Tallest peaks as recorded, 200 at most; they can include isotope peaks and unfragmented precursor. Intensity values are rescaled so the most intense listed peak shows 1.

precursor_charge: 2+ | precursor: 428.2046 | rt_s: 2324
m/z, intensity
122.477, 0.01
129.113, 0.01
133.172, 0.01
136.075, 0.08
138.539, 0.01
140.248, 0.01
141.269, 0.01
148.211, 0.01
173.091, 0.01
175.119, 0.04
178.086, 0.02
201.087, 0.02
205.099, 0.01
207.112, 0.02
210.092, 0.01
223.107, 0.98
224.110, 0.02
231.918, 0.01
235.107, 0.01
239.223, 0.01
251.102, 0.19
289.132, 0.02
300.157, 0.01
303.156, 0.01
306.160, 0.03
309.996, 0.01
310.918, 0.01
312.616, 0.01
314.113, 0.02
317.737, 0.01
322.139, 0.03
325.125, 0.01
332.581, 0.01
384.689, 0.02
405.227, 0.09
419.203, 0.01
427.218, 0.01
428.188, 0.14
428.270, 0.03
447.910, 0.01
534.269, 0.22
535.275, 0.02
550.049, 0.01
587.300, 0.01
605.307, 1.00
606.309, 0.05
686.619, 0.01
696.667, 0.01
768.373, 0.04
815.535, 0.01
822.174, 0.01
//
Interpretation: SYAEVMR
Estimated confidence: 99%
Modifications: none; Monoisotopic mass: 854.3956 Da; Bonds covered: 6 of 6; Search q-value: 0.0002; Protein match: U2 snRNP component prp10 (prp10, Q10178); Protein's organism: Schizosaccharomyces pombe; Precursor neutral mass: 854.395 Da; Residues whose order the peaks leave open: none
Annotated peaks:
605.307 y5
223.107 a2
534.269 y4
251.102 b2
405.227 y3
136.075 immonium Y
606.309 y5 isotope
175.119 y1
768.373 y6
322.139 b3
306.160 y2
384.689 y6^2+
224.110 a2 isotope
201.087 int AE
207.112 int YA-CO
535.275 y4 isotope
289.132 y2-NH3
419.203 prec-H2O^2+
303.156 y5^2+
300.157 int AEV
173.091 int AE-CO
235.107 int YA
587.300 y5-H2O
129.113 immonium R

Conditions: Organism of origin: Schizosaccharomyces pombe. Conditions of this sample: strain: h- cwf28-TAP::KanMX4; genotype: Cwf28 C-terminally TAP-tagged; material: tandem affinity purification eluate from cells; treatment: bait: Cwf28-TAP; medium: YE + 5S, 32 °C; extract: tandem affinity purification, tryptic digest. Enzymatic digestion was performed using trypsin. MS2 spectra: HCD, acquired on LTQ Orbitrap Elite.